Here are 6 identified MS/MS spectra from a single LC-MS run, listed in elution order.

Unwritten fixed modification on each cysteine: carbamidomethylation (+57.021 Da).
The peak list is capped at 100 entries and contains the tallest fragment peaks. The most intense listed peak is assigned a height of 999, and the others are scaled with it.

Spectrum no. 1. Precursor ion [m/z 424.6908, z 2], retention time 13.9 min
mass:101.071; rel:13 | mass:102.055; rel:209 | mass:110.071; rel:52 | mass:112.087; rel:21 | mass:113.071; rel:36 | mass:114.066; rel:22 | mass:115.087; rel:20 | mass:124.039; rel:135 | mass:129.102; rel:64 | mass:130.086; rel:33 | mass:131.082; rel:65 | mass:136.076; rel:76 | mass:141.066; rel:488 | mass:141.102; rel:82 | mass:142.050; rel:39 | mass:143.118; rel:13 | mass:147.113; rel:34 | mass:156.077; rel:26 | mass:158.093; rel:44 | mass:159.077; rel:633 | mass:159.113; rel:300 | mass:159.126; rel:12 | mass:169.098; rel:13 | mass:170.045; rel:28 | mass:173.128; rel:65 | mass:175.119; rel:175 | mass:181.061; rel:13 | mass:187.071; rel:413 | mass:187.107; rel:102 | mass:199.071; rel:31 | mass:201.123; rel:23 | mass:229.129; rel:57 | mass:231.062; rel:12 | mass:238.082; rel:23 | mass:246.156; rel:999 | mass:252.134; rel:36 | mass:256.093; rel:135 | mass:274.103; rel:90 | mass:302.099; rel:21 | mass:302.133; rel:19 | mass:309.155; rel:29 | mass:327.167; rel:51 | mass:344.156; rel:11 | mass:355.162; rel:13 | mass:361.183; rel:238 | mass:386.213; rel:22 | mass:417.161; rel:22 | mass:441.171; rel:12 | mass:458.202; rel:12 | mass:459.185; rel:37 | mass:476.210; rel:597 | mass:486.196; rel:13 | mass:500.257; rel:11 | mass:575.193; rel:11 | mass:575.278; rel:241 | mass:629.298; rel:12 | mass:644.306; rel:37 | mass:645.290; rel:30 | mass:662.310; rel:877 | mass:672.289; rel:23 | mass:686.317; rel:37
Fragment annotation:
m/z 175.12: y1
m/z 246.16: y2
m/z 361.18: y3
m/z 476.21: y4
m/z 575.28: y5
m/z 662.31: y6
m/z 187.07: b2
m/z 274.10: b3
m/z 158.09: y1-17
m/z 229.13: y2-17
m/z 344.16: y3-17
m/z 458.20: y4-18
m/z 459.19: y4-17
m/z 644.31: y6-18
m/z 645.29: y6-17
m/z 256.09: b3-18
m/z 355.16: b4-18
m/z 159.08: a2
m/z 159.11: int(SV-28)
m/z 169.10: int(SV-18)
m/z 187.11: int(SV)
m/z 231.06: int(DD)
m/z 302.10: int(DDA)
m/z 302.13: int(SVD)
m/z 417.16: int(SVDD)
m/z 102.06: Imm-E
m/z 112.09: Imm-R-17
Proposed peptide: GESVDDAR, 0.99
Elemental formula: C32H53N11O16
Error: -0.2 ppm
Observed mass: 847.367 Da
Further peaks fit a co-eluting peptide: YGENPNR (2+), giving y3 386.21, y4 500.26, y5 629.30, y6 686.32

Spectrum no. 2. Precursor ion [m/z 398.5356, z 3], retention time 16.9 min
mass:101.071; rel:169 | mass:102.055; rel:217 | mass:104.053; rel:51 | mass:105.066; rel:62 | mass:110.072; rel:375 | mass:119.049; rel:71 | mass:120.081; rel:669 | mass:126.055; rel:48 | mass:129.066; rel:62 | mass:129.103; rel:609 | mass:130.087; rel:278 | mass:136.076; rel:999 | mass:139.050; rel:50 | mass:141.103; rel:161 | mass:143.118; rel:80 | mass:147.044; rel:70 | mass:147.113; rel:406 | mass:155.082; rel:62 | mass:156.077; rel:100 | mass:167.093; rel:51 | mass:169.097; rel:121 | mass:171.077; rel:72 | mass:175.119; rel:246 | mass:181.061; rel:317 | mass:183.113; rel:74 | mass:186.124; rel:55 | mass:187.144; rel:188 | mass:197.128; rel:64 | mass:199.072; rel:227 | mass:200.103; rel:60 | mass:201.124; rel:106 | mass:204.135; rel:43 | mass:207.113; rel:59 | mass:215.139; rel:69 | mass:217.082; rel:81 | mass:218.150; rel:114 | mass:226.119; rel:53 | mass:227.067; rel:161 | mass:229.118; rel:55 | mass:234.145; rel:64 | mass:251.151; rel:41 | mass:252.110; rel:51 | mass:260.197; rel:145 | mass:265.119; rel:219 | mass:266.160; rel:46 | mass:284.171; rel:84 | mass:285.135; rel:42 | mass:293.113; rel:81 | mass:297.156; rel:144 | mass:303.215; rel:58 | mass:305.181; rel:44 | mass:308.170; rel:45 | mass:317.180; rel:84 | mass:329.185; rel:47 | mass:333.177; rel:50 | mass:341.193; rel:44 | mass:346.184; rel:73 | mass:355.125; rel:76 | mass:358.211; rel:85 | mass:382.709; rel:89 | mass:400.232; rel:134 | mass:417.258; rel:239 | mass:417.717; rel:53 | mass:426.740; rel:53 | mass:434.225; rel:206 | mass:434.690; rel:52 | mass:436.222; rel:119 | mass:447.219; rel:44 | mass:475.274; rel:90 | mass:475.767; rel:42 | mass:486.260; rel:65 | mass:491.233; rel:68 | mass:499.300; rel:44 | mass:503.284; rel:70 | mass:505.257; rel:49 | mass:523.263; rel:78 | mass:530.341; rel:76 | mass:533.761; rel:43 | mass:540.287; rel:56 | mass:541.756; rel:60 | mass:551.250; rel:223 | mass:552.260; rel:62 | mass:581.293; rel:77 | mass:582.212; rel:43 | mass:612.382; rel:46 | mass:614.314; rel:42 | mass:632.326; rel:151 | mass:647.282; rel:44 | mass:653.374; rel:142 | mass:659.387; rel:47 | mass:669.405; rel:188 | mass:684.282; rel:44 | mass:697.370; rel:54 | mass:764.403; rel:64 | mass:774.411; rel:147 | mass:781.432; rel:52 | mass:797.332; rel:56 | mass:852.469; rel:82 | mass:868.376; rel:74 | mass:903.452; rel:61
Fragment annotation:
m/z 147.11: y1
m/z 284.17: y2
m/z 540.29: y4
m/z 653.37: y5
m/z 781.43: y6
m/z 852.47: y7
m/z 426.74: y7^2
m/z 317.18: y8^3
m/z 129.10: y1-18
m/z 130.09: y1-17
m/z 266.16: y2-18
m/z 523.26: y4-17
m/z 764.40: y6-17
m/z 382.71: y6-17^2
m/z 227.07: b2-18
m/z 102.06: a1
m/z 217.08: a2
m/z 101.07: Imm-Q
m/z 110.07: Imm-H
Proposed peptide: EDPAQLQQHK, 0.99
Elemental formula: C50H80N16O18
Error: +1.1 ppm
Observed mass: 1192.585 Da
Further peaks fit a co-eluting peptide: KGIVPQR (2+), giving y1 175.12, b2 186.12, y3 400.23, y4 499.30, y5 612.38, y6 669.41

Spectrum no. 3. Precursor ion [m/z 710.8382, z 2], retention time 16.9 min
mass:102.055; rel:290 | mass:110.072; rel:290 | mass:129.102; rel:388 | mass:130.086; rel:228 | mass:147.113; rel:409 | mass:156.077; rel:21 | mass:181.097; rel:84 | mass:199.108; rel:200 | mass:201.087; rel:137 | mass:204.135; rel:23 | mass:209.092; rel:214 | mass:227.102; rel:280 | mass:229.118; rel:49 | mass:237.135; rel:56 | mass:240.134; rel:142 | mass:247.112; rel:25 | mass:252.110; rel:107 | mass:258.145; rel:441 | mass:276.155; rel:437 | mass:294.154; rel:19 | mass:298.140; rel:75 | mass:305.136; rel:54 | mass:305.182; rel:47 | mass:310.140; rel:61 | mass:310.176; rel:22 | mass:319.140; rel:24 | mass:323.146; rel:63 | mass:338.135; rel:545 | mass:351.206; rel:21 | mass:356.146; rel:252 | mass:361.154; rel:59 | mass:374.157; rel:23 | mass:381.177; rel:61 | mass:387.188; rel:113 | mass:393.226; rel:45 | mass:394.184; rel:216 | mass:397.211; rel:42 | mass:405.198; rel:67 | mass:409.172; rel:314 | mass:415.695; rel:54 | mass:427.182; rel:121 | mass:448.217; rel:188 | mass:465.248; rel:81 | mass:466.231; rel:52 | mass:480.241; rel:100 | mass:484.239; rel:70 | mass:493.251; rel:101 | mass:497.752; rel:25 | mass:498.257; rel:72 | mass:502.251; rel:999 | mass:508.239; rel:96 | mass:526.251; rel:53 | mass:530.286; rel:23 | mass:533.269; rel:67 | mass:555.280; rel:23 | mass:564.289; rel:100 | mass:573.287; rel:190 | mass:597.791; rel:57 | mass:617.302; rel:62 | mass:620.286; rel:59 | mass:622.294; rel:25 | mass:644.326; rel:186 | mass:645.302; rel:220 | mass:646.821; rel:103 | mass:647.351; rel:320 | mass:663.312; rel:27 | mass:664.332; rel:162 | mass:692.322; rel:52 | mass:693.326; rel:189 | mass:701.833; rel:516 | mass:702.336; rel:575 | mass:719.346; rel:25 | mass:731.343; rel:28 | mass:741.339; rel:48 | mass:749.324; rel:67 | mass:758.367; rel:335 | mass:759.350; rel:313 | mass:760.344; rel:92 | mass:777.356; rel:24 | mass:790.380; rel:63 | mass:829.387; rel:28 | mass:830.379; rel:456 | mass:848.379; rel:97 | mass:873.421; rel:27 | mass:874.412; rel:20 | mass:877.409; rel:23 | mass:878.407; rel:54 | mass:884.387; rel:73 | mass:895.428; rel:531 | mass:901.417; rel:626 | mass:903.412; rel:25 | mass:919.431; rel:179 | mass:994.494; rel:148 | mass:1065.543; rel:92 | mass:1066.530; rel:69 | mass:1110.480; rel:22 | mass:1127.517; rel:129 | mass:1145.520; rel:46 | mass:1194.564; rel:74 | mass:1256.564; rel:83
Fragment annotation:
m/z 147.11: y1
m/z 276.16: y2
m/z 405.20: y3
m/z 502.25: y4
m/z 573.29: y5
m/z 644.33: y6
m/z 758.37: y7
m/z 895.43: y8
m/z 448.22: y8^2
m/z 994.49: y9
m/z 497.75: y9^2
m/z 1065.54: y10
m/z 533.27: y10^2
m/z 1194.56: y11
m/z 597.79: y11^2
m/z 227.10: b2
m/z 356.15: b3
m/z 427.18: b4
m/z 526.25: b5
m/z 663.31: b6
m/z 777.36: b7
m/z 919.43: b9
m/z 1145.52: b11
m/z 129.10: y1-18
m/z 130.09: y1-17
m/z 258.15: y2-18
m/z 387.19: y3-18
m/z 484.24: y4-18
m/z 555.28: y5-18
m/z 741.34: y7-17
m/z 877.41: y8-18
m/z 878.41: y8-17
m/z 209.09: b2-18
m/z 338.14: b3-18
m/z 409.17: b4-18
m/z 508.24: b5-18
m/z 645.30: b6-18
m/z 830.38: b8-18
m/z 415.70: b8-18^2
m/z 901.42: b9-18
m/z 1127.52: b11-18
m/z 1256.56: b12-18
m/z 102.06: a1
m/z 199.11: a2
m/z 498.26: a5
m/z 701.83: prec-18^2
m/z 201.09: int(EA)
m/z 237.14: int(VH)
m/z 240.13: int(AAP)
m/z 252.11: int(HN)
m/z 298.14: int(PEA)
m/z 323.15: int(HNA)
m/z 394.18: int(HNAA)
m/z 397.21: int(PEAV)
m/z 110.07: Imm-H
m/z 702.34: prec-18^2 iso1
Proposed peptide: EPEAVHNAAPEEK, 0.99
Elemental formula: C60H93N17O23
Error: -0.8 ppm
Protein: CotO family spore coat protein (PV946_10690, A0AAP4DID0)
Location: 109-121
Observed mass: 1419.662 Da

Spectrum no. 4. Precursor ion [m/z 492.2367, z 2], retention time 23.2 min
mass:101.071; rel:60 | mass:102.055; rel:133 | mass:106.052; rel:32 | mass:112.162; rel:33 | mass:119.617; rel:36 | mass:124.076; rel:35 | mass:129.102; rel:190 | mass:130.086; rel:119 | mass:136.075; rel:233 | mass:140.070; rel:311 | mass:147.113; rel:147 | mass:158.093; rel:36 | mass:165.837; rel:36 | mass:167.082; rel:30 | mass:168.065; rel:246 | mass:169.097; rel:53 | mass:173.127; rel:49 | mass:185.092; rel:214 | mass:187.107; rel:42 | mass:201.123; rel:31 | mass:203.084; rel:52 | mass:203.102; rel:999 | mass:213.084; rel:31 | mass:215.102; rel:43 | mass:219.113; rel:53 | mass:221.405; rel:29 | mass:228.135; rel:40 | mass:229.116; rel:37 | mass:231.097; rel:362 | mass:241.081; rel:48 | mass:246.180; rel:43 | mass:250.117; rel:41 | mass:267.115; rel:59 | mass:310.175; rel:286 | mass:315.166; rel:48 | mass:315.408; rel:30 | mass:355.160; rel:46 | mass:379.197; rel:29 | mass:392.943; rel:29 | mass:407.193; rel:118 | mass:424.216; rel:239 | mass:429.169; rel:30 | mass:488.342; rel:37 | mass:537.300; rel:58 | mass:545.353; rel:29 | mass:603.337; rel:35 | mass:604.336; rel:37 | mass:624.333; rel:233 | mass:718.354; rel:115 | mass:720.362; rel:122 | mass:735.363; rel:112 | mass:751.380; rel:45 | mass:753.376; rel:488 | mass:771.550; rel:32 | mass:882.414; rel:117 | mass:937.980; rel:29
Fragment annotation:
m/z 147.11: y1
m/z 310.18: y2
m/z 424.22: y3
m/z 537.30: y4
m/z 624.33: y5
m/z 753.38: y6
m/z 882.41: y7
m/z 231.10: b2
m/z 129.10: y1-18
m/z 130.09: y1-17
m/z 407.19: y3-17
m/z 735.36: y6-18
m/z 213.08: b2-18
m/z 429.17: b4-18
m/z 203.10: a2
m/z 173.13: int(SL-28)
m/z 201.12: int(SL)
m/z 228.14: int(LN)
m/z 315.17: int(SLN)
m/z 102.06: Imm-E
m/z 136.08: Imm-Y
Proposed peptide: TEESLNYK, 0.99
Elemental formula: C42H66N10O17
Error: -1.9 ppm
Observed mass: 982.459 Da

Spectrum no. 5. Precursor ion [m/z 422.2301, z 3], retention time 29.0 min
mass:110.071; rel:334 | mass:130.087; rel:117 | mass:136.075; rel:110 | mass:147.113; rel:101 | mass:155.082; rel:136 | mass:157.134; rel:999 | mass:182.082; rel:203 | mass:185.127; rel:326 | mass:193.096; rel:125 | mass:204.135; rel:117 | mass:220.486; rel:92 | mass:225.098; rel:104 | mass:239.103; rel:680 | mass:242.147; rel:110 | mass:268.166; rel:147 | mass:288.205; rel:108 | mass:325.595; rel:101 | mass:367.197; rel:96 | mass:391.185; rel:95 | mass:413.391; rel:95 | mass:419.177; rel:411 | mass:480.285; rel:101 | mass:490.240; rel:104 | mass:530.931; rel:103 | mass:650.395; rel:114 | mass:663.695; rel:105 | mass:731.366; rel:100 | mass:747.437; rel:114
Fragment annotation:
m/z 147.11: y1
m/z 204.14: y2
m/z 367.20: y3
m/z 480.29: y4
m/z 650.40: y6
m/z 747.44: y7
m/z 225.10: b2
m/z 419.18: b4
m/z 130.09: y1-17
m/z 391.19: a4
m/z 268.17: int(PGI)
m/z 110.07: Imm-H
m/z 136.08: Imm-Y
Proposed peptide: HSGHVPGIIYGK, 0.99
Elemental formula: C58H89N17O15
Error: -3.1 ppm
Protein: Large ribosomal subunit protein bL25 (rplY, A0AAP7N3V7)
Location: 22-33
Observed mass: 1263.668 Da

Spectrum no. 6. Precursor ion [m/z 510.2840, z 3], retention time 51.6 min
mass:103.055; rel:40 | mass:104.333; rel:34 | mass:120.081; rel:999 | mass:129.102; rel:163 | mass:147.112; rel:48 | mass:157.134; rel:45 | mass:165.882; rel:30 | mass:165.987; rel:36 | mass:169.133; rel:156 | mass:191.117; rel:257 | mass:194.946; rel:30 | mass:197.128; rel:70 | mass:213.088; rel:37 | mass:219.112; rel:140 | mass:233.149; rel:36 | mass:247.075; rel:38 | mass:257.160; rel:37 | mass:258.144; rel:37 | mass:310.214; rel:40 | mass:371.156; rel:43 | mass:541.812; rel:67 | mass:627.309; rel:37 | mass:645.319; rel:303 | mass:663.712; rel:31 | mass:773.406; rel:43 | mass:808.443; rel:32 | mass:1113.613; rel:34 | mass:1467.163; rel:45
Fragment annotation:
m/z 147.11: y1
m/z 645.32: y6
m/z 773.41: y7
m/z 219.11: b2
m/z 541.81: b10^2
m/z 129.10: y1-18
m/z 257.16: y2-18
m/z 258.14: y2-17
m/z 627.31: y6-18
m/z 191.12: a2
m/z 169.13: int(PV-28)
m/z 197.13: int(PV)
m/z 213.09: int(DP)
m/z 371.16: int(PTGD)
m/z 120.08: Imm-F
Proposed peptide: FALDPVLKPTGDQK, 0.90
Elemental formula: C70H113N17O21
Error: +0.3 ppm
Protein: Menaquinol:cytochrome c reductase iron-sulfur subunit (PV946_01240, A0A9Q3QJH2)
Location: 35-48
Observed mass: 1527.830 Da

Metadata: The sample was taken from Bacillus amyloliquefaciens. Sample conditions: strain: Ba168 (CGMCC 6462); material: culture supernatant proteins; medium: inorganic nitrogen medium (glucose, ammonium sulfate); time: 72 h; extract: ammonium sulfate precipitate, tryptic digest. The protein sample was treated with trypsin for digestion. The data come from Q Exactive.